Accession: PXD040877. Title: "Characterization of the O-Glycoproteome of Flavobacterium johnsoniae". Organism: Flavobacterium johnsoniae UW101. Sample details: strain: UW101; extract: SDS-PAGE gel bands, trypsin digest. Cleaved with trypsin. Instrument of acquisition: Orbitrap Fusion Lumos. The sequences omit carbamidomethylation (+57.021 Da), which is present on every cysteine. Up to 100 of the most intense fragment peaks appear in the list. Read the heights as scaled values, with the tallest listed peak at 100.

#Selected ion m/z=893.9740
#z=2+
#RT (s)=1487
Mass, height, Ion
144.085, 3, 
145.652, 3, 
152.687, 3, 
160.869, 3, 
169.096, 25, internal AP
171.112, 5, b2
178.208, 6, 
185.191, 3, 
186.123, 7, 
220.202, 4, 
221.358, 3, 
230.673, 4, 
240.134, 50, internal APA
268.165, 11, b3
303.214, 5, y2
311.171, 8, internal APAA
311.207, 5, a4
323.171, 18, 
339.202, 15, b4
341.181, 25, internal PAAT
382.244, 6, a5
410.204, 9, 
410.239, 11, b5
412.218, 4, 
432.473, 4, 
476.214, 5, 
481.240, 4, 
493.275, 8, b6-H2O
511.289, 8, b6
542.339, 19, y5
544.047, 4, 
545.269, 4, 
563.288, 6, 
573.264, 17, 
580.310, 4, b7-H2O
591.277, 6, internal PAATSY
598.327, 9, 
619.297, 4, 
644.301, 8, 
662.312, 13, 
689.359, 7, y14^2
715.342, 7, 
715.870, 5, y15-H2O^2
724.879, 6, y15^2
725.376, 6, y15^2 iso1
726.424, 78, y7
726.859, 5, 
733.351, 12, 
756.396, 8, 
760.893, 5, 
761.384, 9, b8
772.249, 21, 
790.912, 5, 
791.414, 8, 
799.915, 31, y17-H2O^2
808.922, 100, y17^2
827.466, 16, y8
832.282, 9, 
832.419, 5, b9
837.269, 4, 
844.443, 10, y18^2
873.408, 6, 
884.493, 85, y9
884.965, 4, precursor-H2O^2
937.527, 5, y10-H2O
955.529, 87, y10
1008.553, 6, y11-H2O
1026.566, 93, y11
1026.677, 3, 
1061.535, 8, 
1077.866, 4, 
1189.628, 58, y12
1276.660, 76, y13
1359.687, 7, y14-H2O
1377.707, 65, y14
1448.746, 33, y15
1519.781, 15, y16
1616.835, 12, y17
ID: VAPAATSYAAGTPSPAARK
Confidence in the match: 99%
Chemical formula: C78H127N23O25; Mass error: -2.2 ppm; Intensity explained: 80%; Cleavages seen: 14 of 18; Protein: Dihydrolipoyllysine-residue succinyltransferase component of 2-oxoglutarate dehydrogenase complex (Fjoh_1255, A5FKI1); Position in protein: 116-134; Observed mass: 1785.933 Da; Order taken from the database: P13-S14, P15-A17, R18-K19